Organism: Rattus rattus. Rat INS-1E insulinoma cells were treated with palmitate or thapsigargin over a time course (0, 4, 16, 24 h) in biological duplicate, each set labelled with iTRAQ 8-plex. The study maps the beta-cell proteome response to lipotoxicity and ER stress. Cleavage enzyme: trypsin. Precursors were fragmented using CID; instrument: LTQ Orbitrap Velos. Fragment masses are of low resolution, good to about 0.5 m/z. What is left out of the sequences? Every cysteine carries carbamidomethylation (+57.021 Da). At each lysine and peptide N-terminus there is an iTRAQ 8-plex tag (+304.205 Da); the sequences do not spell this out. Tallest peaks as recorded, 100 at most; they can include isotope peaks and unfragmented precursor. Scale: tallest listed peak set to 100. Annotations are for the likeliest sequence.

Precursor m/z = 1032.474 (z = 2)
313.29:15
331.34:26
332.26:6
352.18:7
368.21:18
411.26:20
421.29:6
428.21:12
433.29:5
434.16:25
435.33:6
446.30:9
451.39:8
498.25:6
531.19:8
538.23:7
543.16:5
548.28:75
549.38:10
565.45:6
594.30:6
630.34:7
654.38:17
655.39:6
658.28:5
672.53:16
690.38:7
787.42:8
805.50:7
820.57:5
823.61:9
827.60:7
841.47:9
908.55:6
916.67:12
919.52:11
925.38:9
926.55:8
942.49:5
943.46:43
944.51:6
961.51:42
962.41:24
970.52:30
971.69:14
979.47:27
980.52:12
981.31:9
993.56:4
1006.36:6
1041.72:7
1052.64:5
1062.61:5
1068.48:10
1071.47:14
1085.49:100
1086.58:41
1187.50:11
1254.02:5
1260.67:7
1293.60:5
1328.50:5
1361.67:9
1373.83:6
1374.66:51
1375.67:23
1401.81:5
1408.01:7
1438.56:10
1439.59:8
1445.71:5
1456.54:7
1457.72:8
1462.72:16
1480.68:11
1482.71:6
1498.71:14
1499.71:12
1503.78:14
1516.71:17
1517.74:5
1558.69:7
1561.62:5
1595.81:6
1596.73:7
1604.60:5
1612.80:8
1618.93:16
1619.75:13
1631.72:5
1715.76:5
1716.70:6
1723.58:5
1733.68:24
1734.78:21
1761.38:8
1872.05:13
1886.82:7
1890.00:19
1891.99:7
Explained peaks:
- 331.34: y2
- 446.30: y3
- 690.38: y5
- 805.50: y6
- 979.47: y8
- 1516.71: y13
- 434.16: b1
- 548.28: b2
- 841.47: b5
- 970.52: b6
- 1085.49: b7
- 1374.66: b10
- 1503.78: b11
- 1618.93: b12
- 1733.68: b13
- 1890.00: b14
- 313.29: y2-H2O
- 428.21: y3-H2O
- 787.42: y6-H2O
- 1498.71: y13-H2O
- 1612.80: y14-H2O
- 531.19: b2-NH3
- 823.61: b5-H2O
- 1068.48: b7-NH3
- 1715.76: b13-H2O
- 1716.70: b13-NH3
- 942.49: a6
- 435.33: b1 iso1
- 549.38: b2 iso1
- 971.69: b6 iso1
- 980.52: y8 iso1
- 1086.58: b7 iso1
- 1375.67: b10 iso1
- 1499.71: y13-H2O iso1
- 1517.74: y13 iso1
- 1619.75: b12 iso1
- 1734.78: b13 iso1
Sequence: ENPPVEDSSDEDDRR (confident)
Formula: C75[13C]7H130N25[15N]O36
Monoisotopic mass: 2062.9346 Da
Cleavages seen: 11 of 14
Source protein: dolichyl-diphosphooligosaccharide--protein glycotransferase (Stt3b, A0ABK0L9F4)
Precursor neutral mass: 2062.933 Da
Order not fixed by the main ion series: P3-V5